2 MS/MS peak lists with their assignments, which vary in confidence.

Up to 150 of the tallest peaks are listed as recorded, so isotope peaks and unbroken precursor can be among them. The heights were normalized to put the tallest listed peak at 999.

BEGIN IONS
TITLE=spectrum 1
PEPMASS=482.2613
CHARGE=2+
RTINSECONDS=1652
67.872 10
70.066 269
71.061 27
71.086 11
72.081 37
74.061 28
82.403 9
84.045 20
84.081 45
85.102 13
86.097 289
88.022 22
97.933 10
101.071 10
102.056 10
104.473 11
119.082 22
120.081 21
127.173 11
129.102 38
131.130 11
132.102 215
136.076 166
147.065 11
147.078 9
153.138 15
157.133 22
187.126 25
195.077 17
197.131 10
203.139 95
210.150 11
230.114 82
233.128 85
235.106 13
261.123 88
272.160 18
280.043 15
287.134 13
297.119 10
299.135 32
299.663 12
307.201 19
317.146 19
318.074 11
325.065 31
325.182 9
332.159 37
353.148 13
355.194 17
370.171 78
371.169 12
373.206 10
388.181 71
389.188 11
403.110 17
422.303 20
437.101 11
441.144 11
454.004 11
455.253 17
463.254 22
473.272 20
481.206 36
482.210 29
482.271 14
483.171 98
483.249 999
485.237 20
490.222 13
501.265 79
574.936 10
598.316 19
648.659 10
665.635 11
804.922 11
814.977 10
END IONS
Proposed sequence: TQSAIPYAL - very strong
PTMs: none | Bonds covered: 7 of 8 | Organism: Homo sapiens | Neutral mass: 962.508 Da
Peak labels: 70.066 -> immonium P | 74.061 -> a1 | 84.045 -> immonium Q-NH3 | 86.097 -> immonium L/I | 101.071 -> immonium Q | 132.102 -> y1 | 136.076 -> immonium Y | 203.139 -> y2 | 230.114 -> b2 | 233.128 -> int(PY-CO) | 235.106 -> int(YA) | 261.123 -> int(PY) | 272.160 -> int(SAI) | 287.134 -> int(QSA) | 299.135 -> b3-H2O | 317.146 -> b3 | 332.159 -> int(PYA) | 370.171 -> b4-H2O | 388.181 -> b4 | 389.188 -> b4 isotope | 463.254 -> y4 | 473.272 -> a5 | 501.265 -> b5 | 598.316 -> b6

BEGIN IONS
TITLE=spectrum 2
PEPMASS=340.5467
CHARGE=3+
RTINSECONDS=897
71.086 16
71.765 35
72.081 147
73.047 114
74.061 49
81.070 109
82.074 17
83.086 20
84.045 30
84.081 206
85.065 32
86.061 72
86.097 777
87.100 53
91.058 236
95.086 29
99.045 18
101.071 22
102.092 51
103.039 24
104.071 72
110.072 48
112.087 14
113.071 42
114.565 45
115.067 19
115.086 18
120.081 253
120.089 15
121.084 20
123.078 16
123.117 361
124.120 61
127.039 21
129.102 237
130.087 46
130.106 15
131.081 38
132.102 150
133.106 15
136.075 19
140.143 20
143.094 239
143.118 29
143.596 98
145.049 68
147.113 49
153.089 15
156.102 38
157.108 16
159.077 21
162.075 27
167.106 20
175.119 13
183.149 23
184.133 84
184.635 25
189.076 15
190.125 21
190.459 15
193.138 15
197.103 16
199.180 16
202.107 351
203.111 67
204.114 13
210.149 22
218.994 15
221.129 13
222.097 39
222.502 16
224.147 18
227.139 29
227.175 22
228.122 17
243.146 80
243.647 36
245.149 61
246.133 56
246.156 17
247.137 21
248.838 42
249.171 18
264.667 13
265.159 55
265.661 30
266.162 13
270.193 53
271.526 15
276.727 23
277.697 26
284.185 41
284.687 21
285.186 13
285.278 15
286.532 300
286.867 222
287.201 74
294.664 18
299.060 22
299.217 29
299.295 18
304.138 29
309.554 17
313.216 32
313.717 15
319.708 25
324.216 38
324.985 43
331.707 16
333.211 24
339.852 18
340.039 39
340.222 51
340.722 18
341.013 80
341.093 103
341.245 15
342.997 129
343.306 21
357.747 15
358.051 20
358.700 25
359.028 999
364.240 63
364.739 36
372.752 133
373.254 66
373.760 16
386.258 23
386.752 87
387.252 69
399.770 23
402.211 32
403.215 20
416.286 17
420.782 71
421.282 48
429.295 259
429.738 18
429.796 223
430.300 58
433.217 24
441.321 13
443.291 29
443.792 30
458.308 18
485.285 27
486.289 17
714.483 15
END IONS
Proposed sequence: GTFGLKGLVK - moderate
Neutral mass: 1018.618 Da
Peak labels: 72.081 -> immonium V | 74.061 -> y1^2 | 84.081 -> immonium K-NH3 | 86.097 -> immonium L/I | 87.100 -> immonium L/I isotope | 120.081 -> immonium F | 121.084 -> immonium F isotope | 129.102 -> y1-H2O | 130.087 -> y1-NH3 | 130.106 -> y1-H2O isotope | 131.081 -> a2 | 147.113 -> y1 | 159.077 -> b2 | 357.747 -> y7^2 | 416.286 -> y4 | 714.483 -> y7

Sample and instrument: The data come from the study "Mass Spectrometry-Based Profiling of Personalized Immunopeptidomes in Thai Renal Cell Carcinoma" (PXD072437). In terms of species, the sample is from Homo sapiens. Experimental condition: material: kidney tumour tissue; clinical group: renal cell carcinoma; extract: HLA class I immunopeptides (W6/32 immunoprecipitation); fraction: 4. Protease treatment was omitted before the peptides were measured. Spectra from Q Exactive HF.